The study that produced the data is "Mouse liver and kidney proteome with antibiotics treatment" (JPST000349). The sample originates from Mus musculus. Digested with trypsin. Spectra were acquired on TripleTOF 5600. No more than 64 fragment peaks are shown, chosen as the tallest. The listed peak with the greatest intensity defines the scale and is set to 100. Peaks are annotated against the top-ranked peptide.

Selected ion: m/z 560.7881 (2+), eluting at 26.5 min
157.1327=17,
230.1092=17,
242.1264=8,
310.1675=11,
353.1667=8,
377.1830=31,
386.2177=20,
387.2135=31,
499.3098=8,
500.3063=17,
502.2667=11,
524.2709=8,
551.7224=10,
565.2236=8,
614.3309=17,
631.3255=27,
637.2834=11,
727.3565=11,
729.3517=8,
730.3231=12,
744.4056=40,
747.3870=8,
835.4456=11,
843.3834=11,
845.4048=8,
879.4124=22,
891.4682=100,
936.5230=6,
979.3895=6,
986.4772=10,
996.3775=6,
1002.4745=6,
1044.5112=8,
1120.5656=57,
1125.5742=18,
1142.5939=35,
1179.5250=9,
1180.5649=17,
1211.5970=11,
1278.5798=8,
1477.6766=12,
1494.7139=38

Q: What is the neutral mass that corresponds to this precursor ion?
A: (m/z − 1.00728) × 2 = 1119.562 Da.

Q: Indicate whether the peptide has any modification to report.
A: None.

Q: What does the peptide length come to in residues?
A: Number of residues: 9.

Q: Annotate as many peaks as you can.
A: 502.27 (y4), 631.33 (y5), 744.41 (y6), 891.47 (y7), 230.11 (b2), 377.18 (b3), 729.35 (b6-H2O)

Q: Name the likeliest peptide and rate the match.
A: TQFLEQAQR 0.98

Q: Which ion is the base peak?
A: The peak at m/z 891.4682 belongs to y7, i.e. the last 7 residues (FLEQAQR), charge 1+.

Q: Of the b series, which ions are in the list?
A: b2 and b3.

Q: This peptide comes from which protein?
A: Sterol O-acyltransferase 2 (Soat2, O88908), residues 49 to 57.

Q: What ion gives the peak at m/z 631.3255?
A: For m/z 631.3255, the assignment is y5: the last 5 residues (EQAQR), charge 1+.